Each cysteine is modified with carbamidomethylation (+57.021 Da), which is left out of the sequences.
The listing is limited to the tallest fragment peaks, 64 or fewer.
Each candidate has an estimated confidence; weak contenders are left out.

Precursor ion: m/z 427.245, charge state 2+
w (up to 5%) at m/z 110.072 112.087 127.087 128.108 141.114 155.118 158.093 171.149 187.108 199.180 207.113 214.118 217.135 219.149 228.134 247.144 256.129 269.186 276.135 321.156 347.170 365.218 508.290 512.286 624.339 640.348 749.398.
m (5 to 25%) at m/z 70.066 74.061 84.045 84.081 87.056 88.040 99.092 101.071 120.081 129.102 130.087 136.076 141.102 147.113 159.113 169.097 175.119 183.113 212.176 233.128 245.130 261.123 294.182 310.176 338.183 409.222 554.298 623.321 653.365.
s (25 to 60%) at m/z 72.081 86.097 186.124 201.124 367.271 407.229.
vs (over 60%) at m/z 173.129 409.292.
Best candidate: TVVFPYK (confidence 99%)
Mods: none
Chemical formula: C43H64N8O10
Share of listed intensity explained: 49%
Backbone bonds with an ion: 5 of 6
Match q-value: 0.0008
Species: Caenorhabditis elegans
Measured neutral mass: 852.475 Da
Labelled peaks: 70.07 imm(P), 72.08 imm(V), 74.06 a1, 84.08 imm(K-NH3), 120.08 imm(F), 129.10 y1-H2O, 130.09 y1-NH3, 136.08 imm(Y), 147.11 y1, 173.13 a2, 183.11 b2-H2O, 201.12 b2, 217.14 internal-FP-CO, 219.15 internal-VF-CO, 233.13 internal-PY-CO, 245.13 internal-FP, 247.14 internal-VF, 261.12 internal-PY, 310.18 y2, 407.23 y3, 554.30 y4, 653.37 y5

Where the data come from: The study covers Caenorhabditis elegans and Homo sapiens. Digestion was done with trypsin. The fragmentation method was HCD, and the measurements were made on Q Exactive HF.